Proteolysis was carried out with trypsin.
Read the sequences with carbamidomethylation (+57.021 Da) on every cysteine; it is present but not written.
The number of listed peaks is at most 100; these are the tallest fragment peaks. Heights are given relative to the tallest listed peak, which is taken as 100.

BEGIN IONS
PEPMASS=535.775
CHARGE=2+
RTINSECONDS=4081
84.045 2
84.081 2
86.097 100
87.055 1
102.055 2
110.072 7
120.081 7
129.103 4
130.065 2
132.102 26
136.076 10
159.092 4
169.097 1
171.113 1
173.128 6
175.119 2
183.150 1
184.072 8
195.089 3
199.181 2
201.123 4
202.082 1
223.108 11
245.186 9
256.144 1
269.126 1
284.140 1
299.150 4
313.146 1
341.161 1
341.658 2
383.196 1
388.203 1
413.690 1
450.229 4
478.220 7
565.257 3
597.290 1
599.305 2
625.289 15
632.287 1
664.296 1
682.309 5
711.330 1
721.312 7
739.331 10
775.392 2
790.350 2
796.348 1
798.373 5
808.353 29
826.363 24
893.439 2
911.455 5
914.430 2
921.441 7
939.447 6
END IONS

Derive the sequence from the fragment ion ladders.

With m/z 535.775 and charge 2+, the precursor has a neutral mass of 1069.535 Da.

From the N-terminus, the b series, with one proton (1.007) as its origin:
b2 195.089: +194.082 = a mass that would fit G + H
b4 478.220: +283.131 = a mass that would fit P + W
b5 625.289: +147.069 = F
b6 682.309: +57.020 = G
b7 739.331: +57.022 = G
b8 826.363: +87.032 = S
b9 939.447: +113.084 = L/I
Last b ion to MH+ minus water: 113.09 = L/I

Together the steps give {194.082}{283.131}FGGSLL, with each open stretch written as its mass. I and L are not distinguished.

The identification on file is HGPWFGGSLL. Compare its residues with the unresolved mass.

194.082 Da is HG, whose residues add up to 194.080.
283.131 Da is PW, whose residues add up to 283.132.
Whole peptide: calculated 1069.535 Da, measured 1069.535.

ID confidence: 99%
Peaks accounted for: imm(L/I) (86.10) | imm(H) (110.07) | imm(F) (120.08) | y1+ (132.10) | imm(W) (159.09) | internal SL-CO (173.13) | internal GGS-H2O (184.07) | b2+ (195.09) | internal SL (201.12) | internal GGS (202.08) | y2+ (245.19) | internal PW-CO (256.14) | internal PW (284.14) | b5++ (313.15) | internal GPW (341.16) | b6++ (341.66) | b8++ (413.69) | b4+ (478.22) | a5+ (597.29) | b5+ (625.29) | internal PWFGGS (632.29) | b6-H2O+ (664.30) | b6+ (682.31) | b7+ (739.33) | a8+ (798.37) | b8-H2O+ (808.35) | b8+ (826.36) | a9+ (911.46) | b9-H2O+ (921.44) | b9+ (939.45)